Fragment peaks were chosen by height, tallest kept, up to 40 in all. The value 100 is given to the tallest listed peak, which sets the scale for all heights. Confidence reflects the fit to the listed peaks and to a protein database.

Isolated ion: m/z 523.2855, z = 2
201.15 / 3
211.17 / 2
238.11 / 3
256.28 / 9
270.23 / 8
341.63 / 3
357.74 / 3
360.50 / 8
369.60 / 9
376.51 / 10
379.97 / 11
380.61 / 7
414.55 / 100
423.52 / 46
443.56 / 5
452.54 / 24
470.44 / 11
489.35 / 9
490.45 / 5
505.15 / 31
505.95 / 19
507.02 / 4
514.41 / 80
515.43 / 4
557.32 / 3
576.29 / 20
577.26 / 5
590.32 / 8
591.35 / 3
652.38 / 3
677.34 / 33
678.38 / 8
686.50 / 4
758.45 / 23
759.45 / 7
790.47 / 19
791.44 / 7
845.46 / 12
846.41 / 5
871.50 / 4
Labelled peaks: 360.50 = y3 +GQR, 489.35 = y4 +E, 576.29 = y5 +S, 677.34 = y6 +T, 790.47 = y7 +L, 256.28 = b3 +AAI, 369.60 = b4 +L, 470.44 = b5 +T, 557.32 = b6 +S, 686.50 = b7 +E, 871.50 = b9 +GQ, 238.11 = b3-H2O, 452.54 = y8²⁺ or b5-H2O, 514.41 = prec-H2O²⁺, 577.26 = y5 isotope, 678.38 = y6 isotope, 791.44 = y7 isotope
ID: AAILTSEGQR [99%]
PTMs: none; Molecular formula: C43H76N14O16; Error: +0.1 ppm; Share of listed intensity explained: 44%; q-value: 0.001; Protein match: Uncharacterized protein slr1128 (slr1128, P72655); Organism: Synechocystis sp.; Precursor neutral mass: 1044.556 Da; Order not shown by the fragments: A1-I3, G8-Q9

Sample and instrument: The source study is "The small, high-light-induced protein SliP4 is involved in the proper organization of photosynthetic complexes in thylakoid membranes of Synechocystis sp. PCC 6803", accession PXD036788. The sample analysed here came from Synechocystis sp. PCC 6803. Digested with trypsin. Instrument: LTQ Orbitrap Velos. The fragment scans are low resolution (about ±0.5 m/z).